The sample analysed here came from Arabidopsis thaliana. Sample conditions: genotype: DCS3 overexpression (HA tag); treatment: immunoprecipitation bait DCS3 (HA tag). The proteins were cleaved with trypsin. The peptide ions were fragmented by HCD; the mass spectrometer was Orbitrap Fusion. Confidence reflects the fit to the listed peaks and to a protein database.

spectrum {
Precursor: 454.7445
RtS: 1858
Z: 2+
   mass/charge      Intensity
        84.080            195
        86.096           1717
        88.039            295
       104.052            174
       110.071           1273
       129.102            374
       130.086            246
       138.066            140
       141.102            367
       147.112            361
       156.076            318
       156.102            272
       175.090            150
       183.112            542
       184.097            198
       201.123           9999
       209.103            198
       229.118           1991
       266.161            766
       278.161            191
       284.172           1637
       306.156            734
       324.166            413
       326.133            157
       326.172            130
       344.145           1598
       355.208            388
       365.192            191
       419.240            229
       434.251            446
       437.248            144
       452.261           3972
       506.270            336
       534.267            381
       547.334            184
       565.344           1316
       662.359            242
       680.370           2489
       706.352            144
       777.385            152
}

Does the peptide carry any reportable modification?
Negative.

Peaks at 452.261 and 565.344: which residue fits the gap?
Measured gap 113.083 versus residue mass 113.084: a match to leucine or isoleucine (L/I).

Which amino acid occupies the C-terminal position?
That is lysine (K).

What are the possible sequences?
DLDLPAHK [99%]

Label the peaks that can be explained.
147.112	y1+
284.172	y2+
355.208	y3+
452.261	y4+
565.344	y5+
680.370	y6+
229.118	b2+
344.145	b3+
129.102	y1-H2O+
130.086	y1-NH3+
266.161	y2-H2O+
434.251	y4-H2O+
662.359	y6-H2O+
326.133	b3-H2O+
88.039	a1+
201.123	a2+
209.103	int. AH
306.156	int. PAH
326.172	int. DLP
419.240	int. LPAH
84.080	Imm-K-NH3
86.096	Imm-L/I
110.071	Imm-H